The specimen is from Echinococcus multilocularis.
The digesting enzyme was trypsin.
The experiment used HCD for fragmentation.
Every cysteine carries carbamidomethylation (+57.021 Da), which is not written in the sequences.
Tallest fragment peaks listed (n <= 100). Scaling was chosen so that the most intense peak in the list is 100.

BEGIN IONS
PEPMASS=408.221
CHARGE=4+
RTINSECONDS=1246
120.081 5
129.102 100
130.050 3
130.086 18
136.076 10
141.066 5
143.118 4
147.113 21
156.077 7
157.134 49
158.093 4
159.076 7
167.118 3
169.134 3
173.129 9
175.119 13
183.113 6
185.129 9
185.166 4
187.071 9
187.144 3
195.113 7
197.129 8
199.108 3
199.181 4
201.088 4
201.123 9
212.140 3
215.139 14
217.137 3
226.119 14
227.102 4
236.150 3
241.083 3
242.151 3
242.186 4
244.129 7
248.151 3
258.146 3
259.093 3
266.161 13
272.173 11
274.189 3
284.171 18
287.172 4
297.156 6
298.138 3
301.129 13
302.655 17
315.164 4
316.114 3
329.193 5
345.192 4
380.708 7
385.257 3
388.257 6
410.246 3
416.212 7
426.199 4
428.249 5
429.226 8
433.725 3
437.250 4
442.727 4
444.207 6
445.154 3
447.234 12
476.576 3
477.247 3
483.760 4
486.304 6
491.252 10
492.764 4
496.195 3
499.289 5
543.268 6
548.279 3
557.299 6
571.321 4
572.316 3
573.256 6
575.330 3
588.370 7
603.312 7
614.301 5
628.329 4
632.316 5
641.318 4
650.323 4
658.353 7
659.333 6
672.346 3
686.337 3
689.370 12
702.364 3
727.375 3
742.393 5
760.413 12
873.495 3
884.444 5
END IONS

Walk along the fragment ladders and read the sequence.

The precursor is at m/z 408.221, its charge is 4+, and its neutral mass is 1628.855 Da.

y ions: C-terminus first, starting mass water plus a proton (19.018):
y1 147.113: +128.095 = K
y2 284.171: +137.058 = H
y3 447.234: +163.063 = Y
y4 575.330: +128.096 = K
y5 689.370: +114.040 = N
y6 760.413: +71.043 = A
y7 873.495: +113.082 = L/I
Difference between MH+ and the last y ion: 756.37 = an unassigned stretch

b ions in order from the N-terminus, measured from a proton (1.007):
b2 185.129: +184.122 = possibly A + L/I
b4 428.249: +243.120 = possibly D + K, or G + W, or R + S
b5 499.289: +71.040 = A
b6 628.329: +129.040 = E

The complement of y 873.495 lies 129.05 from b 628.329: E

Sequence with mass gaps: [gap 184.122][gap 243.120]AEELANKYHK. I and L are not distinguished.

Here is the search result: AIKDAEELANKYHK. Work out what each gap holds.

- AI: calculated 184.121, observed 184.122
- KD: calculated 243.122, observed 243.120
Total: 1628.852 Da calculated, 1628.855 Da from the precursor.

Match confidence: very high
Ion assignments:
m/z 129.10: y1-H2O+
m/z 130.09: y1-NH3+
m/z 136.08: imm Y
m/z 147.11: y1+
m/z 157.13: a2+
m/z 167.12: b2-H2O+
m/z 185.13: b2+
m/z 266.16: y2-H2O+
m/z 284.17: y2+
m/z 315.16: KDA internal
m/z 316.11: DAE internal
m/z 345.19: y5++
m/z 380.71: y6++
m/z 410.25: b4-H2O+
m/z 428.25: b4+
m/z 429.23: y3-H2O+
m/z 437.25: y7++
m/z 444.21: KDAE internal
m/z 445.15: DAEE internal
m/z 447.23: y3+
m/z 477.25: ANKY internal
m/z 492.76: y8-H2O++
m/z 499.29: b5+
m/z 543.27: NKYH internal
m/z 575.33: y4+
m/z 628.33: b6+
m/z 650.32: y11-H2O++
m/z 659.33: y11++
m/z 672.35: y5-NH3+
m/z 689.37: y5+
m/z 760.41: y6+
m/z 873.50: y7+